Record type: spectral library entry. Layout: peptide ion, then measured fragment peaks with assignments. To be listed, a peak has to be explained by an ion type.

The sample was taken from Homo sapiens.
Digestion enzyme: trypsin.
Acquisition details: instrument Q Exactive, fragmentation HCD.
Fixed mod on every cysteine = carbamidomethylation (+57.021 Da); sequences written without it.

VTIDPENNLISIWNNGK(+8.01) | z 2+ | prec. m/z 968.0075
102.0553 7 imm E
137.1163 14 y1-H2O
155.1270 7 y1
159.0916 16 imm W
173.1284 49 a2
183.1128 23 b2-H2O
185.0920 9 internal-DP-CO
187.1440 18 internal-TI-CO
197.1287 3 internal-TI-H2O
199.1069 11 internal-PE-CO
201.1234 89 b2
212.1483 22 y2
213.0870 34 internal-DP
215.1388 10 internal-TI
227.1025 23 internal-PE
229.0937 8 internal-NN
229.1180 8 internal-ID
296.1967 26 b3-H2O
301.1300 8 internal-WN
309.1639 11 y3-NH3
312.1551 29 internal-TID-H2O
326.1927 30 y3
330.1652 37 internal-TID
341.1466 18 internal-PEN
342.1307 6 internal-DPE
342.1769 6 internal-NNL
423.2109 14 y4-NH3
429.2353 24 b4
440.2332 39 y4
455.1881 19 internal-PENN
455.2574 5 internal-NNLI
568.2717 29 internal-PENNL
609.2863 21 y5-NH3
626.3130 88 y5
681.3511 9 internal-PENNLI
739.3954 17 y6
745.3782 11 y13-NH3++
751.3664 9 b7-H2O
753.8919 20 y13++
809.4077 10 y7-NH3
826.4281 100 y7
939.5131 42 y8
979.4816 8 b9-NH3
1052.5917 16 y9
1166.6497 10 y10
1280.6770 13 y11
1409.7179 5 y12
1489.7379 7 y13-NH3
1506.7758 20 y13
1507.7711 21 y13 isotope
Chance of being right: 99%

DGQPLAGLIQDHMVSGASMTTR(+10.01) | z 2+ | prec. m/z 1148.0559
101.0715 38 imm Q
110.0716 4 imm H
143.1180 4 internal-GL-CO
145.0612 5 a2
171.1130 11 internal-GL
173.0554 15 b2
183.1491 40 internal-PL-CO
185.1275 18 y1
186.0872 9 internal-GQ
211.1439 36 internal-PL
226.1180 5 internal-QP
242.1501 12 internal-IQ
282.1813 38 internal-PLA
283.1033 5 b3-H2O
286.1750 5 y2
301.1134 52 b3
339.2005 20 internal-QPL
355.2350 4 internal-LIQ
387.2223 10 y3
396.2260 5 internal-GQPL
398.1649 18 b4
452.2853 31 internal-PLAGL
494.2256 5 b5-NH3
511.2483 18 b5
518.2616 13 y4
565.3685 4 internal-PLAGLI
582.2875 22 b6
605.2977 25 y5
622.2811 6 b7-NH3
639.3094 12 b7
676.3286 9 y6
733.3509 24 y7
735.3605 4 b8-NH3
752.3969 21 b8
772.3639 11 y14++
820.3836 73 y8
828.9038 4 y15++
857.4182 28 y16++
883.9197 4 y17-H2O++
892.9336 30 y17++
919.4536 42 y9
949.4745 4 y18++
988.9960 9 y19-H2O++
989.4839 11 y19-NH3++
998.0035 100 y19++
1050.4958 36 y10
1053.5298 13 y20-NH3++
1090.5406 19 y21++
1139.0442 4 precursor-H2O++
1139.5464 22 precursor-NH3++
1187.5511 71 y11
1302.5880 34 y12
1412.6110 12 y13-H2O
1430.6272 55 y13
1543.7097 42 y14
1713.8243 37 y16
Chance of being right: 99%

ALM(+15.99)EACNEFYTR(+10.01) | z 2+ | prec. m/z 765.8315
102.0551 7 imm E
120.0808 23 imm F
133.0431 8 imm C(cam)
136.0756 35 imm Y
157.1334 76 a2
185.1279 97 b2
286.1736 36 y2
332.1624 26 b3
348.1221 27 internal-M(+15.99)EA
397.2059 9 b4-CH4SO
404.1192 7 internal-CNE
449.2362 32 y3
596.3040 45 y4
725.3384 33 y5
839.3867 32 y6
999.4237 100 y7
1070.4504 67 y8
1199.5012 69 y9
1282.5310 23 y10-CH4SO
Chance of being right: 99%